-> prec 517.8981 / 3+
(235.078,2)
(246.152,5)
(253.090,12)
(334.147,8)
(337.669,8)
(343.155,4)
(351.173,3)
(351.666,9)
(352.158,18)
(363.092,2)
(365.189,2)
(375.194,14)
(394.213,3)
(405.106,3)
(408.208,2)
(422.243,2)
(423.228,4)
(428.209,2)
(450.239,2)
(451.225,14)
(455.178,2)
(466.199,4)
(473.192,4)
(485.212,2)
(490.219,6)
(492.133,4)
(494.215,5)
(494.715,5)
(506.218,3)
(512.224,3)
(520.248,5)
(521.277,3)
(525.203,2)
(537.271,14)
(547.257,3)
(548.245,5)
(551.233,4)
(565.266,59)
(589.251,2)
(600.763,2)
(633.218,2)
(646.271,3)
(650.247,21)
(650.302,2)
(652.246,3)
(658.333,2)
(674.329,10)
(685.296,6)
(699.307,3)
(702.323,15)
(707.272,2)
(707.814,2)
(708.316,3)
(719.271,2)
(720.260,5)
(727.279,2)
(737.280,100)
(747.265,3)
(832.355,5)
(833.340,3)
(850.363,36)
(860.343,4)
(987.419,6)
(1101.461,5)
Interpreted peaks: 246.152 (y(2)+ +AR), 375.194 (y(3)+ +E), 490.219 (y(4)+ +D), 650.247 (y(5)+ +C(cam)), 737.280 (y(6)+ +S), 850.363 (y(7)+ +L), 987.419 (y(8)+ +H), 494.215 (y(8)++), 1101.461 (y(9)+ +N), 551.233 (y(9)++), 600.763 (y(10)++ +V), 650.302 (y(11)++ +V), 707.814 (y(12)++ +D), 253.090 (b(2)+ +HD), 352.158 (b(3)+ +V), 451.225 (b(4)+ +V), 565.266 (b(5)+ +N), 702.323 (b(6)+ +H), 351.666 (b(6)++), 408.208 (b(7)++ +L), 589.251 (b(10)++ +SC(cam)D), 473.192 (y(4)-NH3+), 633.218 (y(5)-NH3+), 719.271 (y(6)-H2O+), 720.260 (y(6)-NH3+), 832.355 (y(7)-H2O+), 833.340 (y(7)-NH3+), 485.212 (y(8)-H2O++), 699.307 (y(12)-NH3++), 235.078 (b(2)-H2O+), 334.147 (b(3)-H2O+), 547.257 (b(5)-H2O+), 548.245 (b(5)-NH3+), 685.296 (b(6)-NH3+), 343.155 (b(6)-NH3++), 423.228 (a(4)+), 537.271 (a(5)+), 674.329 (a(6)+), 512.224 (prec-NH3+++), 351.173 (int(VNH)), 363.092 (int(SC(cam)D)), 365.189 (int(NHL)), 405.106 (int(C(cam)DE)), 428.209 (int(DVVN)), 450.239 (int(VVNH)), 492.133 (int(SC(cam)DE)), 494.715 (y(8)++ 13C), 708.316 (y(12)++ 13C)
Possible identities: {"HDVVNHLSC(cam)DEAR": 0.99}
Formula: C62H98N22O23S | Explained intensity: 90% | Neutral mass: 1550.672 Da | Termini: one end was not made by the enzyme | Order taken from the database: A12-R13

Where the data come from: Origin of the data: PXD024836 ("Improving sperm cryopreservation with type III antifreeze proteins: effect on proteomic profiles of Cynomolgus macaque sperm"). Recorded for this sample: organism: Macaca fascicularis; material: sperm. Peptides were produced with trypsin as the protease. Measured on timsTOF Pro.